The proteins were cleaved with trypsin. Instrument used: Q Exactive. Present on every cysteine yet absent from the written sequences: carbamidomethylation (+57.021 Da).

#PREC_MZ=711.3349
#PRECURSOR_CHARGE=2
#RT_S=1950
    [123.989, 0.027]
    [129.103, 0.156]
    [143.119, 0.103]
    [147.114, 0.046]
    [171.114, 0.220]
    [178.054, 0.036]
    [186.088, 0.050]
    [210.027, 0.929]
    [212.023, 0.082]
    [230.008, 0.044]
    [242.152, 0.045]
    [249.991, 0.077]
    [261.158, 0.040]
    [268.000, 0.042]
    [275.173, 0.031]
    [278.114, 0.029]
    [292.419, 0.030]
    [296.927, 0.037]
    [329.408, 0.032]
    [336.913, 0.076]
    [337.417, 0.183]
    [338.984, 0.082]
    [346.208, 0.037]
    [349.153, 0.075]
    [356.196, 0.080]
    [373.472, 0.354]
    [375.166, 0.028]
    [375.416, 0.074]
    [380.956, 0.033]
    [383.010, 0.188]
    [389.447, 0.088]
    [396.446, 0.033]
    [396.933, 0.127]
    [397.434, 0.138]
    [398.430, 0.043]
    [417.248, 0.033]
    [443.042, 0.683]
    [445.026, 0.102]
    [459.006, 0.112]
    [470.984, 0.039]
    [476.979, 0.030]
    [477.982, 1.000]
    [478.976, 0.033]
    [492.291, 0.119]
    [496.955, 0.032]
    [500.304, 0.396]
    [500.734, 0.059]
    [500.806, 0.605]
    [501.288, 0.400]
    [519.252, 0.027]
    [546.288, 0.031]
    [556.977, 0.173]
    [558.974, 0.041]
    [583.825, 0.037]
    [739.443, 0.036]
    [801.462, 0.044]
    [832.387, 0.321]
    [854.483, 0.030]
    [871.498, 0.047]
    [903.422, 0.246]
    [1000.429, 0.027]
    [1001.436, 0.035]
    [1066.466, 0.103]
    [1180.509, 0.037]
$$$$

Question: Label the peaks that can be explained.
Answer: {"y8": 832.387, "y9": 903.422, "b2": 171.114, "y1-H2O": 129.103, "a2": 143.119, "b4": 356.196, "y1": 147.114, "b3": 242.152, "y3": 346.208, "y4": 417.248, "y5": 546.288, "y2": 275.173, "b5": 519.252}

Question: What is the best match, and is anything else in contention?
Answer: VAANYAGNDEAAQK (confidence 0.99)